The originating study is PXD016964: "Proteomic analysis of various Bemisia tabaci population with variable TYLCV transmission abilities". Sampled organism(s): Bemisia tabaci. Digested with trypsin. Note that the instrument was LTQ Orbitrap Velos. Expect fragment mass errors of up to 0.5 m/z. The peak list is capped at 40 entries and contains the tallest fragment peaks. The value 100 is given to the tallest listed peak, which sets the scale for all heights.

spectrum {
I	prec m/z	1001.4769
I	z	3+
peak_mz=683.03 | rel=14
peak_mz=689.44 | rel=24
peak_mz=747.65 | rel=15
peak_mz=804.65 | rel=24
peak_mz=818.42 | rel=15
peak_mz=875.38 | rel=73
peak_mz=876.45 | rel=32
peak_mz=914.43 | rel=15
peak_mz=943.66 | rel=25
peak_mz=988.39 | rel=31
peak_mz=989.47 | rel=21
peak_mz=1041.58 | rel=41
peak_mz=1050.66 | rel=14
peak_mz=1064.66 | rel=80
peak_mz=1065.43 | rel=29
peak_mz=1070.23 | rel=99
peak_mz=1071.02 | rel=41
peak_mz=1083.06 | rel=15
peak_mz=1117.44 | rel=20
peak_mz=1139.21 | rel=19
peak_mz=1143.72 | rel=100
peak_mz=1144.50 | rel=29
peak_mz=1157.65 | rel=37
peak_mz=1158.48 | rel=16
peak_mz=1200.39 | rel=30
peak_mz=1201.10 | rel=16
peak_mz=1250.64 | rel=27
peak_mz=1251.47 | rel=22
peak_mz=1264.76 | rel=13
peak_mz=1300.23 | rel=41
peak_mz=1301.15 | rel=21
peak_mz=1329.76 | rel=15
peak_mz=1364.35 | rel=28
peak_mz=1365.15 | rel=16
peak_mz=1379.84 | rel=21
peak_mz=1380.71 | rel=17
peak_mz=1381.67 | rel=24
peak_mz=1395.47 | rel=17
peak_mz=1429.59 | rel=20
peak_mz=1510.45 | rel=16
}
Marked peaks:
b17²⁺: 1064.66
y7: 875.38
b21²⁺: 1300.23
b19²⁺: 1157.65
y8: 988.39
b22²⁺: 1364.35
b20²⁺ or y20-H2O²⁺: 1250.64
b15²⁺: 943.66
b13²⁺: 804.65
y5: 689.44
y8 isotope: 989.47
y9: 1117.44
y18²⁺: 1139.21
y11: 1395.47
y12: 1510.45
y6: 818.42
b11²⁺: 683.03
Hits:
- LKDQLQLHQFLQDC[Methylthio]EELGEWVQEK - 0.90
Modifications: methylthio (MMTS) blocking on C14
Chemical formula: C132H204N34O42S2
Monoisotopic mass: 3001.4314 Da
Precursor mass error: -7.5 ppm
Intensity explained: 44%
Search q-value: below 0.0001
Taxon: Bemisia tabaci
Precursor neutral mass: 3001.409 Da
Order taken from the database: L1-Q6, L7-L11, C14-E15, W20-V21, E23-K24